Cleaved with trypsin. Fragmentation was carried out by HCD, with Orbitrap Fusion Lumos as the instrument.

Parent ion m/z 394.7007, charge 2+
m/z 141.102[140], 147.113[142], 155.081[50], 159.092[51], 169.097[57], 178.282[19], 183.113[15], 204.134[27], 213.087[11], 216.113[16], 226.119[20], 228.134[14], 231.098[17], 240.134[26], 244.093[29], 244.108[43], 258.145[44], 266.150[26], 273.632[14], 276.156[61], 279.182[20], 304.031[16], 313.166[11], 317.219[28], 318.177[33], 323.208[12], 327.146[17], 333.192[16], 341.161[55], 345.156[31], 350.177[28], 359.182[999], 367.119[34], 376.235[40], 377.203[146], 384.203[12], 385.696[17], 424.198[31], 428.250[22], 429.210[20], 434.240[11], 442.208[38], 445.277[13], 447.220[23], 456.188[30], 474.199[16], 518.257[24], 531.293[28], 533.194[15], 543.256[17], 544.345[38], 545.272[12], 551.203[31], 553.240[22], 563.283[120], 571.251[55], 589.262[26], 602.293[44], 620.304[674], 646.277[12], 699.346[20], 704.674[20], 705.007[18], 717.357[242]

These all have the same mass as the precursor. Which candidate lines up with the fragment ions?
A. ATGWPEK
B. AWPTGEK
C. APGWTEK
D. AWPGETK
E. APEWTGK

The answer is C. A count of matched b and y ions gives 4 for A, 4 for B, 9 for C, 4 for D and 6 for E.

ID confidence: near certain
Fragment annotation:
ion	m/z
y6²⁺	359.182
y5	620.304
y6	717.357
y3	377.203
y1	147.113
a2	141.102
y4	563.283
y2	276.156
b2	169.097
internal PGW	341.161
internal PGWTE	571.251
W immonium	159.092
internal PG	155.081
y5-H2O	602.293
y2-H2O	258.145
internal GW	244.108
internal PGWT	442.208
internal GWT	345.156
y6-H2O²⁺	350.177
b3	226.119
y6-H2O	699.346
internal TE	231.098
p-H2O²⁺	385.696
internal GWT-H2O	327.146
internal GW-CO	216.113
internal GWTE	474.199
y4-NH3²⁺	273.632
y4-H2O	545.272
internal TE-H2O	213.087